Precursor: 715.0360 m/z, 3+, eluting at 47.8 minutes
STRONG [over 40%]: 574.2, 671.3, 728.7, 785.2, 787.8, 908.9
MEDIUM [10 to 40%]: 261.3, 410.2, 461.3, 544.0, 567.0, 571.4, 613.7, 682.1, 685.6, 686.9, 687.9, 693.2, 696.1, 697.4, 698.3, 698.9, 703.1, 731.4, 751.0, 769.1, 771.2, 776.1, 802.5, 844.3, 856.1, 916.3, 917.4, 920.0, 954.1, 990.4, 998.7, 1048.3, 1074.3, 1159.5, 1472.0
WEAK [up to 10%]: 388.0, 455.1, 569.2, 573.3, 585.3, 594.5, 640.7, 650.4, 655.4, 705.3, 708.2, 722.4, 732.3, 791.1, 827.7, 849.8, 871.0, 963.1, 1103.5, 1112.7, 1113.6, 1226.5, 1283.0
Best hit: YYELLSSKELDDILDAGAK, very strong
Modified residues: none
Formula: C96H151N21O34
Error: +6.0 ppm
Share of listed intensity explained: 51%
Bond coverage: 12 of 18
Measured neutral mass: 2142.086 Da
Explained peaks: 461.3 (y5), 569.2 (b4), 571.4 (y11-18^2), 574.2 (y6), 613.7 (b10^2), 671.3 (b11^2), 682.1 (b5), 687.9 (y13^2), 722.4 (y14-18^2), 728.7 (b12^2), 731.4 (y14^2), 785.2 (b13^2), 787.8 (y15^2), 802.5 (y8), 844.3 (y16^2), 908.9 (y17^2), 998.7 (b18^2), 1159.5 (y11), 1226.5 (b10)

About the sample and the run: Sample source (organism): Trichococcus patagoniensis. Recorded for this sample: strain: DSM 18806T; material: cells; treatment: growth at 0 °C; extract: French press lysate, in-gel tryptic digest; fraction: gel slice c. Proteolysis was carried out with trypsin. The fragmentation method was CID, and the measurements were made on LTQ Orbitrap. Fragment tolerance: 0.5 m/z.